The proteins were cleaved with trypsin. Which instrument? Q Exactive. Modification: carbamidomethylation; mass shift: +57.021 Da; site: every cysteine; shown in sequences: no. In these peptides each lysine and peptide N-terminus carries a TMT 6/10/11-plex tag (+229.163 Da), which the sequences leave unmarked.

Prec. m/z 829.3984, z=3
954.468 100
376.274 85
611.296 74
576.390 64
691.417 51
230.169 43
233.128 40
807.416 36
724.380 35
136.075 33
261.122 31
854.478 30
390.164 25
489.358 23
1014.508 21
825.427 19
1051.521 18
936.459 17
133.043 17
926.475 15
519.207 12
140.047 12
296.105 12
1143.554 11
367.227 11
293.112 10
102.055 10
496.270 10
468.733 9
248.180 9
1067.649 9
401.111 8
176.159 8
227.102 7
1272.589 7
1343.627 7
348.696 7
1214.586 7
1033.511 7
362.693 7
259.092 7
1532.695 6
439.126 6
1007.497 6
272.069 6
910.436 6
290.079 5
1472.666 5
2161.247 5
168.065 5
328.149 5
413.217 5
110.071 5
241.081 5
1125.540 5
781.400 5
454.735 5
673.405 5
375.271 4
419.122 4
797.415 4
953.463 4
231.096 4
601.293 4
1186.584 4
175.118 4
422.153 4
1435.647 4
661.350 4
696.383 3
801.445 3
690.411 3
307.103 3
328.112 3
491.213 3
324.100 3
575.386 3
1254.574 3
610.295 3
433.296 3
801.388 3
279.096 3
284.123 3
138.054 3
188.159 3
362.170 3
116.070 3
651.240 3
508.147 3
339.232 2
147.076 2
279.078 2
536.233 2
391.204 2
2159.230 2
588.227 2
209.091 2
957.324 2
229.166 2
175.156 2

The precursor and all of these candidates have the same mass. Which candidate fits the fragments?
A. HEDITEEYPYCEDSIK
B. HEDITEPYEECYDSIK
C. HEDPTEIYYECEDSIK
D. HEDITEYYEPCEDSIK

Answer: B

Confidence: 0.99
Explained peaks: 954.468 is b_6, 376.274 is y_1, 611.296 is b_3, 576.390 is y_3, 691.417 is y_4, 230.169 is intact tag, 233.128 is int. PY-CO, 807.416 is b_5-H2O, 724.380 is b_4, 136.075 is immonium Y, 261.122 is int. PY, 854.478 is y_5, 390.164 is int. EPY, 489.358 is y_2, 1014.508 is y_6, 825.427 is b_5, 1051.521 is b_7, 936.459 is b_6-H2O, 133.043 is immonium C(cam), 926.475 is a_6, 519.207 is int. EPYE, 296.105 is int. CY-CO, 1143.554 is y_7, 367.227 is b_1, 293.112 is int. YE, 102.055 is immonium E, 496.270 is b_2, 468.733 is b_6-H2O^2, 401.111 is int. EEC-H2O, 227.102 is int. EP, 1272.589 is y_8, 1343.627 is b_9, 1214.586 is b_8, 1033.511 is b_7-H2O, 362.693 is b_4^2, 259.092 is int. EE, 1532.695 is y_10, 439.126 is int. CYD, 272.069 is int. EC-H2O, 290.079 is int. EC, 1472.666 is b_10, 328.149 is int. TEP, 413.217 is b_5^2, 110.071 is immonium H, 241.081 is int. EE-H2O, 1125.540 is y_7-H2O, 673.405 is y_4-H2O, 419.122 is int. EEC, 231.096 is int. TE, 1186.584 is a_8, 422.153 is int. YEE, 1435.647 is y_9, 696.383 is a_4, 491.213 is int. TEPY, 324.100 is int. CY, 1254.574 is y_8-H2O, 279.096 is int. YD, 339.232 is a_1, 209.091 is int. EP-H2O